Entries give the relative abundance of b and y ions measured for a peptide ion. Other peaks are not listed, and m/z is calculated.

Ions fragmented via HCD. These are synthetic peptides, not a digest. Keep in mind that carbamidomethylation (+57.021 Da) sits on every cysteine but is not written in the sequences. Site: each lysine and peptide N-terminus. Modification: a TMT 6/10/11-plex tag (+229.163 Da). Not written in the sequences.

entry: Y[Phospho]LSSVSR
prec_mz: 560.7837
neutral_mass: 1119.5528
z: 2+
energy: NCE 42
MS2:
[175.119, 1000] [y1] [262.151, 180] [y2] [361.219, 60] [y3] [448.251, 80] [y4] [473.200, 230] [b1] [586.284, 170] [b2] [648.367, 90] [y6] [673.316, 110] [b3] [760.348, 230] [b4] [859.416, 50] [b5]

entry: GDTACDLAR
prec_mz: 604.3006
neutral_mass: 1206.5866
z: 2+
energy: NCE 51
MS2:
[175.119, 1000] [y1] [246.156, 140] [y2] [287.192, 100] [b1] [359.240, 440] [y3] [402.219, 510] [b2] [474.267, 50] [y4] [503.266, 530] [b3] [574.303, 270] [b4] [634.298, 20] [y5] [705.335, 30] [y6]
[734.334, 70] [b5] [806.383, 80] [y7] [849.361, 290] [b6]

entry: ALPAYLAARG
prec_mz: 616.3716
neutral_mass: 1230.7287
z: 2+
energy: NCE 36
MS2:
[232.140, 40] [y2] [301.207, 1000] [b1] [303.178, 40] [y3] [374.215, 60] [y4] [409.730, 30] [y8^2] [414.291, 790] [b2] [466.272, 20] [y9^2] [487.299, 50] [y5] [511.344, 20] [b3] [578.856, 150] [b9^2]
[582.381, 340] [b4] [650.362, 50] [y6] [721.399, 50] [y7] [745.445, 490] [b5] [818.452, 800] [y8] [858.529, 140] [b6] [929.566, 80] [b7] [931.536, 240] [y9] [1000.603, 30] [b8]

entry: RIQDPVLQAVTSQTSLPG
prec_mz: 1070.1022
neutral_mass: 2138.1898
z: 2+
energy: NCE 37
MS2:
[173.092, 510] [y2] [286.176, 60] [y3] [386.271, 60] [b1] [625.875, 690] [b9^2] [627.414, 60] [b3] [675.409, 350] [b10^2] [725.933, 200] [b11^2] [742.441, 1000] [b4] [769.449, 100] [b12^2] [833.478, 140] [b13^2]
[884.002, 110] [b14^2] [927.518, 60] [b15^2] [938.562, 110] [b6] [1051.646, 140] [b7] [1179.705, 100] [b8] [1250.742, 70] [b9] [1349.810, 100] [b10]

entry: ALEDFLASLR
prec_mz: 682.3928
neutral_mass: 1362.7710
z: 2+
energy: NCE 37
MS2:
[175.119, 610] [y1] [288.203, 70] [y2] [301.207, 420] [b1] [375.235, 70] [y3] [411.229, 20] [y7^2] [414.291, 180] [b2] [446.272, 70] [y4] [543.334, 180] [b3] [559.356, 70] [y5] [658.361, 1000] [b4]
[706.425, 920] [y6] [805.429, 700] [b5] [821.452, 210] [y7] [918.513, 330] [b6] [950.494, 170] [y8] [989.551, 270] [b7] [1063.578, 270] [y9] [1076.583, 170] [b8]